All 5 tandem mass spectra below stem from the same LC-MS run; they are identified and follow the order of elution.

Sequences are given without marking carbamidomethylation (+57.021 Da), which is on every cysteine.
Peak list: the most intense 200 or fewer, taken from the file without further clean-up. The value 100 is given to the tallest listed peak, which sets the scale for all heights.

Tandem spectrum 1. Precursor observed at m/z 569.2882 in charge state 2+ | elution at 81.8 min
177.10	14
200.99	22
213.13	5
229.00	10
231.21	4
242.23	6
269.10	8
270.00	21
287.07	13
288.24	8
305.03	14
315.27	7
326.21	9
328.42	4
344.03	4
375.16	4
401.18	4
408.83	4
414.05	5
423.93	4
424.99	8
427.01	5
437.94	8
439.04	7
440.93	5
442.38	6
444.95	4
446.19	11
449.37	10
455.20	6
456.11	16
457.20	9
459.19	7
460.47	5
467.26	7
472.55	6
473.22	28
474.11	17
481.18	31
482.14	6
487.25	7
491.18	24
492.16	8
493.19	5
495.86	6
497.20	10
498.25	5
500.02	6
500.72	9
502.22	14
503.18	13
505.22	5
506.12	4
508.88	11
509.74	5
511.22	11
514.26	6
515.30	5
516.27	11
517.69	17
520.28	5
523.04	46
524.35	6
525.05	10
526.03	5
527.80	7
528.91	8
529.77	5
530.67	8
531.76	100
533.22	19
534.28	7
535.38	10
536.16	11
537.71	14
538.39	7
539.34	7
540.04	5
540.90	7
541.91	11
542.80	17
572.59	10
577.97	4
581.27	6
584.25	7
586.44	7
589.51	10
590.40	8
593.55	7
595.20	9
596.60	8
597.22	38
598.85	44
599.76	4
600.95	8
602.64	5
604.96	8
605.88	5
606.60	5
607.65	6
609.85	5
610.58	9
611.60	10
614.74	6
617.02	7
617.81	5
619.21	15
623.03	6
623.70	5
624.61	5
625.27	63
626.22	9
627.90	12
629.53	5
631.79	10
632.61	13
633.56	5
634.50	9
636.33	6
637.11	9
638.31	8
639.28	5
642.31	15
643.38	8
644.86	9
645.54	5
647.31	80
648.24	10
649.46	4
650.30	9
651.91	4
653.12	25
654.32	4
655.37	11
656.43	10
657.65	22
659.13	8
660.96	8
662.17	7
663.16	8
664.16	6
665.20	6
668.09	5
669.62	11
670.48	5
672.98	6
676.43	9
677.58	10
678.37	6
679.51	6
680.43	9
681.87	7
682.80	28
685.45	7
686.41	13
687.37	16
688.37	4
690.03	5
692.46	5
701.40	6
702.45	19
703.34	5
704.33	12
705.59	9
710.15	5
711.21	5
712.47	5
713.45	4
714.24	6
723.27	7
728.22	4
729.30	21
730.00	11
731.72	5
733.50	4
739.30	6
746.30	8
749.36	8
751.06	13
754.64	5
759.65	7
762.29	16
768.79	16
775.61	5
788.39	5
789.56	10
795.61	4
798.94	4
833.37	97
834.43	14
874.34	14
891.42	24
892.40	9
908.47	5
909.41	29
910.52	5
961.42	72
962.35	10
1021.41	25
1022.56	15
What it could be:
* DIYRVWQTG 0.99
Molecular formula: C52H76N14O15 | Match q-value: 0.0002
Matched peaks: 177.10: y2, 200.99: a2, 229.00: b2, 287.07: y3-H2O, 305.03: y3, 473.22: y4-H2O, 481.18: b7²⁺, 491.18: y4, 492.16: y4 13C, 531.76: b8²⁺, 647.31: b5, 648.24: b5 13C, 729.30: y6-NH3, 833.37: b6, 834.43: b6 13C, 891.42: y7-H2O, 909.41: y7, 910.52: y7 13C, 961.42: b7, 962.35: b7 13C

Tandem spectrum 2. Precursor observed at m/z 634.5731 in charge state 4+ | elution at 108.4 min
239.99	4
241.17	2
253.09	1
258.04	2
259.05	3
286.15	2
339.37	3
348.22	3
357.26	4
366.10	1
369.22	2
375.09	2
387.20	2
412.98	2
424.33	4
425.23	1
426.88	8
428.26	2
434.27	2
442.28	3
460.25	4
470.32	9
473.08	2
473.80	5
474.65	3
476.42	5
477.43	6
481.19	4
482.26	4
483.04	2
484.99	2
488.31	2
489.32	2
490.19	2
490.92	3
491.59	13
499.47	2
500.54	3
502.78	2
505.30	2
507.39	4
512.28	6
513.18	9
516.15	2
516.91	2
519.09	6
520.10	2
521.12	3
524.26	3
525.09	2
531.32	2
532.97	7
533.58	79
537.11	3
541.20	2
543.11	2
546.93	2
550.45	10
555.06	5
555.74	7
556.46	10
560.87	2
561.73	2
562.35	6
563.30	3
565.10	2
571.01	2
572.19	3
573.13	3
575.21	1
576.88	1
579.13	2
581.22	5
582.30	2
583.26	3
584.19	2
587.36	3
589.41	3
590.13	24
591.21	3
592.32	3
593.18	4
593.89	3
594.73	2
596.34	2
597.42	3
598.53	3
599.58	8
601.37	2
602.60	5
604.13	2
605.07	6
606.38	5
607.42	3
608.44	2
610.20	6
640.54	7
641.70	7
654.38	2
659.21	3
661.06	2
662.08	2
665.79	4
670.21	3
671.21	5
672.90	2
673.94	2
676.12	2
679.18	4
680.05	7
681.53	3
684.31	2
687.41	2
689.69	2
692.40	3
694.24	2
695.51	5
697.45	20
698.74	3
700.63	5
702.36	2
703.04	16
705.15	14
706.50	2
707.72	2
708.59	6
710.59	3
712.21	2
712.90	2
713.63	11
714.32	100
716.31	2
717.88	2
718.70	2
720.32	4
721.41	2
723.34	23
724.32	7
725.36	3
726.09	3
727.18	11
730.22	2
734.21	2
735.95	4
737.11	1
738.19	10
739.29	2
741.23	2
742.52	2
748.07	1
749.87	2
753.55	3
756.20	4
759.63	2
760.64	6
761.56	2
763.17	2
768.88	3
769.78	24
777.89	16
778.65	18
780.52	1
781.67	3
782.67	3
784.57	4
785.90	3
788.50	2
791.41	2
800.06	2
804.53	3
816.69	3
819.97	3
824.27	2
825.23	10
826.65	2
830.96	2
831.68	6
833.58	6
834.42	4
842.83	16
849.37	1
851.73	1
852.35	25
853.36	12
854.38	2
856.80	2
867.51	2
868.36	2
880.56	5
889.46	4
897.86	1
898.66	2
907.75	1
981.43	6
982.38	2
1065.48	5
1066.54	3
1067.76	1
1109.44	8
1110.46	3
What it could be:
* DHLDELEEQFTIPTELLHRVT 0.99
Molecular formula: C112H175N29O38 | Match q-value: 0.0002
Matched peaks: 481.19: b4, 491.59: b8²⁺, 512.28: y4, 533.58: y9²⁺, 590.13: y10²⁺, 610.20: b5, 705.15: y12-H2O²⁺ or b6-H2O, 714.32: y12²⁺, 723.34: b6, 724.32: b6 13C, 727.18: b12-H2O²⁺ or b12-NH3²⁺, 738.19: y6, 739.29: y6 13C, 777.89: y13²⁺, 842.83: y14²⁺, 852.35: b7, 853.36: b7 13C, 867.51: y7, 981.43: b8, 982.38: b8 13C, 1065.48: y9, 1066.54: y9 13C, 1109.44: b9, 1110.46: b9 13C

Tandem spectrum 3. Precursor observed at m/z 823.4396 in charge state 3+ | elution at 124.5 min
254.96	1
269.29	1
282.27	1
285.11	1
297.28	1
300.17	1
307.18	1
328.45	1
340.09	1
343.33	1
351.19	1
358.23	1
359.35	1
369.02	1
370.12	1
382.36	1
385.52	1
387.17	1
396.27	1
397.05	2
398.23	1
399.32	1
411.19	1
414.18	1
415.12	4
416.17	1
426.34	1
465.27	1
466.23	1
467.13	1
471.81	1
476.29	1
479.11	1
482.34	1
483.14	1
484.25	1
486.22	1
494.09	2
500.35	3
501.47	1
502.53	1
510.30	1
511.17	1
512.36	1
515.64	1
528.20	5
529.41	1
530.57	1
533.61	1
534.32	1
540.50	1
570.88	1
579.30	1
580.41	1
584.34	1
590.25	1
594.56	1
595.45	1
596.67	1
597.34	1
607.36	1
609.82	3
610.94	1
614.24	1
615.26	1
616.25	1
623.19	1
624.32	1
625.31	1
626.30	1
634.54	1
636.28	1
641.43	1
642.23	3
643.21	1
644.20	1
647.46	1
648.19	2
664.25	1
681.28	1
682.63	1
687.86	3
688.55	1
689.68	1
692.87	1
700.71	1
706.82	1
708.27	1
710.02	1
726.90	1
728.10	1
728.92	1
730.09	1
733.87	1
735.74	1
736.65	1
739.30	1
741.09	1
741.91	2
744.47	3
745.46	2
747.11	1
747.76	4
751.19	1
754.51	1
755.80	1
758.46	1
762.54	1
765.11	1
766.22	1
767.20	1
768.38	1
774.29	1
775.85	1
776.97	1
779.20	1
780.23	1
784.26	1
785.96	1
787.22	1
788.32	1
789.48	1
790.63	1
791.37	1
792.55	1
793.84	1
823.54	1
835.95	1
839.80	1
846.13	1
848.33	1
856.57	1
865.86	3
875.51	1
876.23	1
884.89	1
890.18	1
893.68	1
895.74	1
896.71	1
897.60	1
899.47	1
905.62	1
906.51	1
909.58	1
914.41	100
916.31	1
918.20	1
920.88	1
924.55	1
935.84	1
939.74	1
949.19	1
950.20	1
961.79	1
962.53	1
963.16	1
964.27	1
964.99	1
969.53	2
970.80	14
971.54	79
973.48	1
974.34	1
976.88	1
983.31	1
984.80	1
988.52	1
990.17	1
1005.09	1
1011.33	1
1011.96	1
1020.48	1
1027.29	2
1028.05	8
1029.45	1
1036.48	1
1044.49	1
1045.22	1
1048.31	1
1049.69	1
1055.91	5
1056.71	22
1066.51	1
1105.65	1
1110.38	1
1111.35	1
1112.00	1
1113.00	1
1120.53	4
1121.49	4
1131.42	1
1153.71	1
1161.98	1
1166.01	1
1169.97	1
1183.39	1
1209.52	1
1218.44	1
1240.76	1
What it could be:
* DLEGINPELLPVIEEEIRSFR 0.90
Molecular formula: C110H178N28O36 | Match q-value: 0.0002
Matched peaks: 415.12: b4, 416.17: b4 13C, 500.35: a5, 528.20: b5, 609.82: y15³⁺, 642.23: b6, 643.21: b6 13C, 687.86: y11²⁺, 744.47: y12²⁺, 865.86: y14²⁺, 914.41: y15²⁺, 970.80: y16²⁺, 1028.05: y17²⁺, 1055.91: y18²⁺, 1120.53: y19²⁺

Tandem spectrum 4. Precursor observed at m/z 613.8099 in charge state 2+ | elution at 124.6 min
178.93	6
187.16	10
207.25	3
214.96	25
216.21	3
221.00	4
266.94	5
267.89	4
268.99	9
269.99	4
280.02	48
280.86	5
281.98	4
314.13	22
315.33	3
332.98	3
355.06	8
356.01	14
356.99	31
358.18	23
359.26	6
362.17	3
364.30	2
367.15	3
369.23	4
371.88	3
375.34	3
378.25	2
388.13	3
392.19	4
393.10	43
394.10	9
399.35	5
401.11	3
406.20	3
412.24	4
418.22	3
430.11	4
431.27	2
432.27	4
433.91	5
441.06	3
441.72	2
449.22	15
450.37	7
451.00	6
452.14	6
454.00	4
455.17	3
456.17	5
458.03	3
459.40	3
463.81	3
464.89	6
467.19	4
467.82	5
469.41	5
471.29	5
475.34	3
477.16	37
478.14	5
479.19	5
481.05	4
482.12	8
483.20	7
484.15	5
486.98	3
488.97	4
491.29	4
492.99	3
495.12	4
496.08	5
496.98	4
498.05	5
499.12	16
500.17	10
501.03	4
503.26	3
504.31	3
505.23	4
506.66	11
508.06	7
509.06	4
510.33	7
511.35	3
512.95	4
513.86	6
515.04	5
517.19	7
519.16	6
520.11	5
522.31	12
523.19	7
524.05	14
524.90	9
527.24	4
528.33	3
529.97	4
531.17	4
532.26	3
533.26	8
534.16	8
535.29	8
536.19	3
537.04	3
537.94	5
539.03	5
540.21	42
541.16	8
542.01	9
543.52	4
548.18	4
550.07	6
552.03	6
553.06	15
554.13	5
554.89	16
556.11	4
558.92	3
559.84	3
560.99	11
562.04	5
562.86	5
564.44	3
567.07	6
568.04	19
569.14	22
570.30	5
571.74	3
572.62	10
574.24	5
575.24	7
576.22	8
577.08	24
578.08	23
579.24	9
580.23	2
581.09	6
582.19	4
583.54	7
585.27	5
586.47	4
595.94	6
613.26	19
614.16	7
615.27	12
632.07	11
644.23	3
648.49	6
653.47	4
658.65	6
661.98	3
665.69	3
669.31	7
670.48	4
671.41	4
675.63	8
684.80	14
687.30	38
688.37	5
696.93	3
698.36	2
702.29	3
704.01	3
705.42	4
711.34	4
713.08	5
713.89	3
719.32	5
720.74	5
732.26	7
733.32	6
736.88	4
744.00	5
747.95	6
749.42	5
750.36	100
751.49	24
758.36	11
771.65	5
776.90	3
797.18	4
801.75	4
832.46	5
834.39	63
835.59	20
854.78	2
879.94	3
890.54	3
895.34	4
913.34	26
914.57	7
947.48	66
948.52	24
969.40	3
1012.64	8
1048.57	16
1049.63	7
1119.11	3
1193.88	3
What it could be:
* DVVYPIFITC 0.99
Molecular formula: C58H87N11O16S | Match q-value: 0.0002
Matched peaks: 178.93: y1, 187.16: a2, 214.96: b2, 280.02: y2, 314.13: b3, 393.10: y3, 394.10: y3 13C, 449.22: a4, 477.16: b4, 478.14: b4 13C, 540.21: y4, 541.16: y4 13C, 574.24: b5, 669.31: b6-H2O, 670.48: b6-H2O 13C, 687.30: b6, 688.37: b6 13C, 750.36: y6, 751.49: y6 13C, 834.39: b7, 895.34: y7-H2O, 913.34: y7, 947.48: b8, 948.52: b8 13C, 1048.57: b9, 1049.63: b9 13C

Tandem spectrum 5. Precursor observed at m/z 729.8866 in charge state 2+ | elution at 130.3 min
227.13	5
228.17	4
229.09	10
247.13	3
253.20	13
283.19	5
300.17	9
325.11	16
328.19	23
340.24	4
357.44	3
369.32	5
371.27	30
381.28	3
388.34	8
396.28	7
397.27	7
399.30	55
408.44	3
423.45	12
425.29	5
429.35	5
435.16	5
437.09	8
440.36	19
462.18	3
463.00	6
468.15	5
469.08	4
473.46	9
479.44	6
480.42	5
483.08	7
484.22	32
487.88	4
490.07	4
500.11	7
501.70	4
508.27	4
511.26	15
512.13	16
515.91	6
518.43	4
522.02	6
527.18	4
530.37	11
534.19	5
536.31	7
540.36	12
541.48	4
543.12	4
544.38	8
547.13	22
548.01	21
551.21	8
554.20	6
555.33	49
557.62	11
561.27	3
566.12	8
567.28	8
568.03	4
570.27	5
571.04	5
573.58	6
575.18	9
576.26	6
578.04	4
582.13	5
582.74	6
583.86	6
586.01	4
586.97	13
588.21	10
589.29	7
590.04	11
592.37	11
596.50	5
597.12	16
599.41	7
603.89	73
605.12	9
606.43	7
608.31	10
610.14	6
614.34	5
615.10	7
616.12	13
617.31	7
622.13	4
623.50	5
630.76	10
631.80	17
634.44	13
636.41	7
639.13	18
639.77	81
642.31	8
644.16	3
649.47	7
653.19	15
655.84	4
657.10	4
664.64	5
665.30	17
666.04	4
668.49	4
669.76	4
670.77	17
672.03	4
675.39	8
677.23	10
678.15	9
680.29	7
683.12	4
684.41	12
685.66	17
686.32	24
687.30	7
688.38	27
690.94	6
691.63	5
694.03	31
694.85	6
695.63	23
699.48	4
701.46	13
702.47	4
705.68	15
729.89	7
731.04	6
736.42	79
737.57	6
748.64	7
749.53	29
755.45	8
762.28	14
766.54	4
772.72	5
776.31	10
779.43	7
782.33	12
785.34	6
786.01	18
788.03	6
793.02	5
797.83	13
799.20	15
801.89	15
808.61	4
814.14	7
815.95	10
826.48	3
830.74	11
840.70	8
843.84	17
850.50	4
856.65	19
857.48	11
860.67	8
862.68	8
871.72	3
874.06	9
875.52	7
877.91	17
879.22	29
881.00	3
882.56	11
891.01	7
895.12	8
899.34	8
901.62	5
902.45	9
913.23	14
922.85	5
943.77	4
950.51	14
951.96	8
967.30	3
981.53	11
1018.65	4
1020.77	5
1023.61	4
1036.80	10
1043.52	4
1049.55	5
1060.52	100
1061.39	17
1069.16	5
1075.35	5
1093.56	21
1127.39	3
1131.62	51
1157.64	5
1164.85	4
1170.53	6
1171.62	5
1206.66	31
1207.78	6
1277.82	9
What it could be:
* DLVAPNLPAMALAY 0.99
Molecular formula: C67H107N15O19S | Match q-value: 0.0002
Matched peaks: 229.09: b2, 253.20: y2, 300.17: a3, 328.19: b3, 371.27: a4, 381.28: b4-H2O, 399.30: b4, 592.37: b6-H2O, 736.42: y7, 737.57: y7 13C, 1043.52: y10-NH3, 1060.52: y10, 1061.39: y10 13C, 1093.56: b11, 1131.62: y11, 1206.66: b12, 1207.78: b12 13C

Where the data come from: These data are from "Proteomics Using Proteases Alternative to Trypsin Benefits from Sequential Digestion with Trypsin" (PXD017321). The sample derives from Schizosaccharomyces pombe OY26. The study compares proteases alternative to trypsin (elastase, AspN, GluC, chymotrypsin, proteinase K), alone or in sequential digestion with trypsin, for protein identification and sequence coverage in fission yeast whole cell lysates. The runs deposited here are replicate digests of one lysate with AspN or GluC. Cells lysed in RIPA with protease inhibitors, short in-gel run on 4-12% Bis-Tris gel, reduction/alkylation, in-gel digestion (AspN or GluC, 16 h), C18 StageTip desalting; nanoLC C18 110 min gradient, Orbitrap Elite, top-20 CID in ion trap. Experimental condition: strain: oy26; material: whole cell lysate; extract: in-gel digest with AspN. Digestion: Asp-N. Instrument and fragmentation method: LTQ Orbitrap Elite, CID. Low-resolution MS/MS; allow 0.5 m/z on fragment masses.